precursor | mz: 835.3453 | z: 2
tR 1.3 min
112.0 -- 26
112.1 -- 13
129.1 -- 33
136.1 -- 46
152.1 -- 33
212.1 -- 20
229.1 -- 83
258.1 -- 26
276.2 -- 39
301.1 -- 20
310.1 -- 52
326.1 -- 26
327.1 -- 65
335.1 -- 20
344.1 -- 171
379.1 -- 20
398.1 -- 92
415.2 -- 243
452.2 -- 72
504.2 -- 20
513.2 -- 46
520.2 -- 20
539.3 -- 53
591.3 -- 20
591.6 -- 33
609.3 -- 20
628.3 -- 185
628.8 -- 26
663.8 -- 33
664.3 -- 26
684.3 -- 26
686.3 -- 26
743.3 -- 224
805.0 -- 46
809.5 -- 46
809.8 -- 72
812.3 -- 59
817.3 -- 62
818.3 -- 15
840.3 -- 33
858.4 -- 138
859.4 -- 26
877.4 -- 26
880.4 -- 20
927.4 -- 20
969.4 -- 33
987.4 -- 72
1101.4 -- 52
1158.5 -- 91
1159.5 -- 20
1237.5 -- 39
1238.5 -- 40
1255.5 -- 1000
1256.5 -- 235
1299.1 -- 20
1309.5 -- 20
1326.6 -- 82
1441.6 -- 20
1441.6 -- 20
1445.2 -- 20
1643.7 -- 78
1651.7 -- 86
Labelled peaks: y2 276.2, y6 684.3, y9 1255.5, y9 2+ 628.3, y10 1326.6, y10 2+ 663.8, b2 229.1, b3 344.1, b4 415.2, y2-H2O 258.1, y9-H2O 1237.5, y9-NH3 1238.5, y10-NH3 1309.5, b3-H2O 326.1, b3-NH3 327.1, b4-NH3 398.1, y9 isotope 1256.5
Candidate peptides:
1. DLDAY[+79.9663]FT[+79.9663]PITPTR (confidence 40%)
2. DLDAYFT[+79.9663]PIT[+79.9663]PTR (confidence 30%)
3. DLDAYFT[+79.9663]PITPT[+79.9663]R (confidence 10%)
4. DLDAYFTPIT[+79.9663]PT[+79.9663]R (confidence 5%)
These differ only in where the modification sits.
Measured neutral mass: 1668.676 Da

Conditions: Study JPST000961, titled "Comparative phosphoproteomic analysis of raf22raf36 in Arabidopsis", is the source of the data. The sample was prepared from Arabidopsis thaliana. Protein digestion was performed with trypsin. The instrument was TripleTOF 5600. Fragments were measured at unit resolution, so match them within 0.5 m/z.